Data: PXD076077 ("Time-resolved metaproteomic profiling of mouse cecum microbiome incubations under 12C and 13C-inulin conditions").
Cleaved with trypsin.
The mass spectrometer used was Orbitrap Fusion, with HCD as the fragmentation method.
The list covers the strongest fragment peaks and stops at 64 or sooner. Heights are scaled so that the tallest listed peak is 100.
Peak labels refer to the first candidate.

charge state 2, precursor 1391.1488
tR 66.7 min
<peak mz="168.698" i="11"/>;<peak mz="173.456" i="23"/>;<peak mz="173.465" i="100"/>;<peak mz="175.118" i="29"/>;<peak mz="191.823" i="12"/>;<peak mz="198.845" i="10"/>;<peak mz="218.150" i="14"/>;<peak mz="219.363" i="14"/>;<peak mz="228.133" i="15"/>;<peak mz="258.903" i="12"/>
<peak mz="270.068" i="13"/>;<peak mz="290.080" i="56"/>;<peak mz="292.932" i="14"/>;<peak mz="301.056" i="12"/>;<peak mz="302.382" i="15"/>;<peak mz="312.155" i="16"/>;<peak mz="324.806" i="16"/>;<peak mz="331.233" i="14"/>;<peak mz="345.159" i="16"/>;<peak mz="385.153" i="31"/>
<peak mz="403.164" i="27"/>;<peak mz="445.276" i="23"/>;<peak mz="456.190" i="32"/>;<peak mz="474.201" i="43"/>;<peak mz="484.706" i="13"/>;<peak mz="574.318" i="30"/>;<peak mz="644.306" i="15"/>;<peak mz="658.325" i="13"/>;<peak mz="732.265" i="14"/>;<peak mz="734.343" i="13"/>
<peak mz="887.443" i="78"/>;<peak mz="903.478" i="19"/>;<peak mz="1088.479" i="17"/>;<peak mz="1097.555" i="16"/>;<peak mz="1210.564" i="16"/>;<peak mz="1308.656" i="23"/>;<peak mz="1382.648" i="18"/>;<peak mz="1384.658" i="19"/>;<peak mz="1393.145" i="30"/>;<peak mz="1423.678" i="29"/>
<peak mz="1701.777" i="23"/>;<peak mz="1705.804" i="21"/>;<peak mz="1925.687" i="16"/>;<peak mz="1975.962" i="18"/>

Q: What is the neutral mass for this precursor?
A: The value is 2780.283 Da, the product of (m/z − 1.00728) and 2.

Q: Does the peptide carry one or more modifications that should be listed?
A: Yes, modified as follows: carbamidomethylation on C2.

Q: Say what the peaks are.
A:
218.150,y_2
331.233,y_3
445.276,y_4
574.318,y_5
887.443,y_8
1308.656,y_12
1423.678,y_13
1701.777,y_15
290.080,b_2
403.164,b_3
474.201,b_4
644.306,b_6
385.153,b_3-18
456.190,b_4-18
228.133,internal NL
345.159,internal C[+57.0215]IA

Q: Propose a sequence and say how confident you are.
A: EC[+57.0215]IALGYSSVMFDGHNLPTDENLAK (99%)

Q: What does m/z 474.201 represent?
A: m/z 474.201 is assigned as b_4, that is, the first 4 residues (ECIA), charge 1+.

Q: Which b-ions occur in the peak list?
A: b2, b3, b4 and b6.

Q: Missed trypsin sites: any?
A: Missed sites: 0.